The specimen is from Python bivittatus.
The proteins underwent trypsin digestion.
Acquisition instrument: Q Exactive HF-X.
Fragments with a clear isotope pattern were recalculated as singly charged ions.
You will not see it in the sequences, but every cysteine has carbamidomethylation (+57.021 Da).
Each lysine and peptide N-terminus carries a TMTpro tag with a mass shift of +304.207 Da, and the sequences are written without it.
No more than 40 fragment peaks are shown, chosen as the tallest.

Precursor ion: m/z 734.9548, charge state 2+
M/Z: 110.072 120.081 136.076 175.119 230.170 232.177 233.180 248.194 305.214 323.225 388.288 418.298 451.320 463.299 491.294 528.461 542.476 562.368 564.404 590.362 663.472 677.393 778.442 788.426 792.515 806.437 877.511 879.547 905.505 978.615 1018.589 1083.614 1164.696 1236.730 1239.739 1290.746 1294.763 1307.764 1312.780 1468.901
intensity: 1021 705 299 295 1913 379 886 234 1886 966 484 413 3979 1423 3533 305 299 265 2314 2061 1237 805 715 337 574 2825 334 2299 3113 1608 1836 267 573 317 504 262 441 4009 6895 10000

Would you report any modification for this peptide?
No, there is none to report.

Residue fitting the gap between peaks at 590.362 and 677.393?
Subtraction gives 87.031, which matches the residue mass of serine (S) (87.032).

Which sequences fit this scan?
WVSEVIK
ID confidence: 99%

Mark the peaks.
  305.214 cleaved tag
  451.320 y1
  463.299 a1
  491.294 b1
  562.368 a2
  564.404 y2
  590.362 b2
  663.472 y3
  677.393 b3
  778.442 a4
  788.426 b4-18
  792.515 y4
  806.437 b4
  877.511 a5
  879.547 y5
  905.505 b5
  978.615 y6
  1018.589 b6
  1468.901 precursor

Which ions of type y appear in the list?
y1, y2, y3, y4, y5 and y6.

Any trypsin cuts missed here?
The peptide contains none.